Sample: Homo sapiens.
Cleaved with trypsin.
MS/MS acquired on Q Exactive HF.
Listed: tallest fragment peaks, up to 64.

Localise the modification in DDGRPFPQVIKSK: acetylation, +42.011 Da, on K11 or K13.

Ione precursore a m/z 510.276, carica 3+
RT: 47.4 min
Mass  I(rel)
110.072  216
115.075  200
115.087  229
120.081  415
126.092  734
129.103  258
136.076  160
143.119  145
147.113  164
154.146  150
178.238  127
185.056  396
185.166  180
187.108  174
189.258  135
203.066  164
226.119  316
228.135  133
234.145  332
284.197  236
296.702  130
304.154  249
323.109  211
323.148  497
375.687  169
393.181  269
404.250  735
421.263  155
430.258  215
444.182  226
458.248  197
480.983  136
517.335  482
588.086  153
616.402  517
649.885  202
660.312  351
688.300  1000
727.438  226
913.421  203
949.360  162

ion(s): y1 at 147.113 and y2 at 234.145 | fits: K11 | does not fit: K13. With the modification at K11, the peptide reads DDGRPFPQVIK(+42.01)SK.

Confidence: 99%
Fragment annotation: y1 at 147.11, y2 at 234.15, y3 at 404.25, y4 at 517.34, y5 at 616.40, y7++ at 421.26, y11++ at 649.89, b4 at 444.18, b6 at 688.30, b7++ at 393.18, b8 at 913.42, y1-H2O at 129.10, y6-NH3 at 727.44, a2 at 203.07, a6 at 660.31, internal PQ at 226.12, internal QV at 228.14, internal IK(+42.01) at 284.20, internal GRPF at 458.25, F immonium at 120.08, K(ac)-NH3 immonium at 126.09, K(ac) immonium at 143.12